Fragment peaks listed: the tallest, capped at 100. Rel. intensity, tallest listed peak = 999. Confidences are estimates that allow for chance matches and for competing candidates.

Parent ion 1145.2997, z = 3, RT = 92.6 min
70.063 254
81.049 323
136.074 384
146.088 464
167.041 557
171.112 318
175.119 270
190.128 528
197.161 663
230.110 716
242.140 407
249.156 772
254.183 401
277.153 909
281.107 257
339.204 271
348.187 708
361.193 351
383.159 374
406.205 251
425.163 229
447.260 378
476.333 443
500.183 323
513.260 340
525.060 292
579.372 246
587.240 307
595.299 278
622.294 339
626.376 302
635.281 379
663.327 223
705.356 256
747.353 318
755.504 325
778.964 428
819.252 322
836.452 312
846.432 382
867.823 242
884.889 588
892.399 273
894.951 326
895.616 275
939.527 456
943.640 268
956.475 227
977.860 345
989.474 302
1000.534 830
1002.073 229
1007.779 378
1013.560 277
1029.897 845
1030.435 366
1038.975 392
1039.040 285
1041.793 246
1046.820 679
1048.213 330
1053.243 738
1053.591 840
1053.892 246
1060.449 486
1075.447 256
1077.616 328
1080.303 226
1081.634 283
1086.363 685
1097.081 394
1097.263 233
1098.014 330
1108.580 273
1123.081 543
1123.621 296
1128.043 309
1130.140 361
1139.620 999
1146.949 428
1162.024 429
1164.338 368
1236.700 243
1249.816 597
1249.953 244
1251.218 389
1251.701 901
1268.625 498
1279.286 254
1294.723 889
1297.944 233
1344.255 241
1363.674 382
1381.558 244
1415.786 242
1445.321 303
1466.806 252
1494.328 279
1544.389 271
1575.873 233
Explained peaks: parent-NH3+++ = 1139.620, b(2) = 277.153, y(24)++ = 1294.723, a(2) = 249.156, y(30)+++ = 1053.243, b(3) = 348.187, y(23)++ = 1251.218, Y immonium = 136.074, b(8) = 846.432, b(4) = 447.260, y(20)++ = 1077.616, b(7) = 747.353, y(28)++ = 1494.328, y(1) = 175.119, P immonium = 70.063, y(25)++ = 1344.255
Candidate peptides:
  YIAVGNEVSPIHQASLAQSLRPALVNVFNAVR (0.90)
Modified residues: none
Theoretical neutral mass: 3432.8630 Da
Share of listed intensity explained: 21%
Bonds covered: 8 of 31
Order not shown by the fragments: Y1-I2, G5-E7, P10-H12, Q13-V31

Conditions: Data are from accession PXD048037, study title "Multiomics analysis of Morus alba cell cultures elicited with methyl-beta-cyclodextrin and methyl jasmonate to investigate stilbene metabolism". The biological material was derived from Morus alba. Lyophilized cells washed, phenol protein extraction, methanol/ammonium acetate precipitation, trypsin digestion, C18 cleanup; Agilent 1290 UHPLC with AdvanceBio Peptide mapping column, 3-40% ACN gradient, 6550 iFunnel Q-TOF, Auto MS/MS top 20, label-free. The sample: material: suspension culture cells; extract: total protein, phenol extraction, tryptic digest. Digestion enzyme: trypsin. Mass spectrometer: 6550 iFunnel Q-TOF LC/MS. Fragmentation method: CID.